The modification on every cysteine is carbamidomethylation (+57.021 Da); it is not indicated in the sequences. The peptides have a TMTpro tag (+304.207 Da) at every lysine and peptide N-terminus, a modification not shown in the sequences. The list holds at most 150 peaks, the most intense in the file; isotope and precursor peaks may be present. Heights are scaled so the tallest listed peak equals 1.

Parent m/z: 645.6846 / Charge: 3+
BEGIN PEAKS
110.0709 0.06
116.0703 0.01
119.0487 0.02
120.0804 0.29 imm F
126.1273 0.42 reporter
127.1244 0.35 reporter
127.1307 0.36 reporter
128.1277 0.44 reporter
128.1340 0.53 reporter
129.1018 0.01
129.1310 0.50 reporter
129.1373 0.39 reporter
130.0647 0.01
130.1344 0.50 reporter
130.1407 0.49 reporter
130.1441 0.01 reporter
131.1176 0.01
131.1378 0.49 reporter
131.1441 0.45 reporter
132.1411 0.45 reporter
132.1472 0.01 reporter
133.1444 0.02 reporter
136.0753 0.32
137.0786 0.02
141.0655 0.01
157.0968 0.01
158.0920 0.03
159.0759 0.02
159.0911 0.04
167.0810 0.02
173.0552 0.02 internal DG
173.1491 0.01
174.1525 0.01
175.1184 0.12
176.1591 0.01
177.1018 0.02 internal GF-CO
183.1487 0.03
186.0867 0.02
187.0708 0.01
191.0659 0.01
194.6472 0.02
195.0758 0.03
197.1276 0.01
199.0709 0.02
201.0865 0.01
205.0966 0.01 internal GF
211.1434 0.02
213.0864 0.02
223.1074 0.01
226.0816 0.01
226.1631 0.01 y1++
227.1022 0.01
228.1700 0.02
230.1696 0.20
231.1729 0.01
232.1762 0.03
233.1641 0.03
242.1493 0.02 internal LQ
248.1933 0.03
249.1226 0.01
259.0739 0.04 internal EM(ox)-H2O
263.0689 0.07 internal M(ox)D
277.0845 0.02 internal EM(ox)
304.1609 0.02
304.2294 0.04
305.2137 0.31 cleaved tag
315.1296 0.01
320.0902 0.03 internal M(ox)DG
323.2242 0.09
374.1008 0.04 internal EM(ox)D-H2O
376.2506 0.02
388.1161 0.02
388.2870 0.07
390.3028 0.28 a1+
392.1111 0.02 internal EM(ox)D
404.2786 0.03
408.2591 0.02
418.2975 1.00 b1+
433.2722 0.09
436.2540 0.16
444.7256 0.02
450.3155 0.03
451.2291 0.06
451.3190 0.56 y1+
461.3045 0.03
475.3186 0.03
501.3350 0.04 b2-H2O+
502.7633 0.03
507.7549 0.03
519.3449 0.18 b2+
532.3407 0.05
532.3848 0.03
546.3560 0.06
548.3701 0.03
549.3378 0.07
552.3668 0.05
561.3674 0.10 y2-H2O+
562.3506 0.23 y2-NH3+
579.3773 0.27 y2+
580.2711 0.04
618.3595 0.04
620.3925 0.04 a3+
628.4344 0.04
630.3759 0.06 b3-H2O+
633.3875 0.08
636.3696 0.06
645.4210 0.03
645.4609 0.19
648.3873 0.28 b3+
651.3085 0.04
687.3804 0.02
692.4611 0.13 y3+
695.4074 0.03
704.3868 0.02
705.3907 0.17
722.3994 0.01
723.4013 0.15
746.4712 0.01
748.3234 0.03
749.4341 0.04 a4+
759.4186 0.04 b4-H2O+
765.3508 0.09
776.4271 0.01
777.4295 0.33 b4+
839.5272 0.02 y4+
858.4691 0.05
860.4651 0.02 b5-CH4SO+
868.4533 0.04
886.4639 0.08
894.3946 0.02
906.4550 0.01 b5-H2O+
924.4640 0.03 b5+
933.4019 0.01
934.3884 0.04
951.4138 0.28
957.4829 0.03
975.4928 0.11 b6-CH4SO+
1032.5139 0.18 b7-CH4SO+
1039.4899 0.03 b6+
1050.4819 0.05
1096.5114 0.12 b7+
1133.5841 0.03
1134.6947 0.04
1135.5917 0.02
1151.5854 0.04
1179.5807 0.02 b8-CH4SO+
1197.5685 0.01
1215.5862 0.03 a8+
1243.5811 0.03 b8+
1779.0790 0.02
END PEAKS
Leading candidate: ITEEM(ox)DGFLQK
Posterior probability: 0.99
Formula: C73[13C]14H141N15[15N]4O27S; Theoretical neutral mass: 1934.0316 Da; Explained intensity: 71%; Bonds covered: 10 of 10; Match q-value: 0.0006; From protein: Phosphomannomutase 2 (Pmm2, Q9Z2M7); Location: 20-30; Protein's organism: Mus musculus; Observed mass: 1934.032 Da; Residues the ladder does not order: none
Apparently also in the isolation window: MISSYVGENAEFER [z=3] - y1+ 175.1184, y2+ 304.1609, y3+ 451.2291, b2+ 549.3378, y4+ 580.2711, b3+ 636.3696, y5+ 651.3085, b4+ 723.4013, y6+ 765.3508, b5+ 886.4639, y7+ 894.3946, y8+ 951.4138, y9+ 1050.4819

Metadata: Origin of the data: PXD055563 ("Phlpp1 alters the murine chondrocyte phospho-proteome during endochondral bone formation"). Species sampled: Mus musculus. Cell lysis in SDS/TEAB, S-trap trypsin digestion, TMTpro labelling, basic pH fractionation into 12 concatenated fractions; part analysed as total proteome, rest Fe-NTA phosphopeptide enriched; nanoLC C18 120 min gradient, Orbitrap Eclipse DDA. Conditions of this sample: material: chondrocytes; extract: total protein (unenriched); fraction: 12. Protein digestion was performed with trypsin.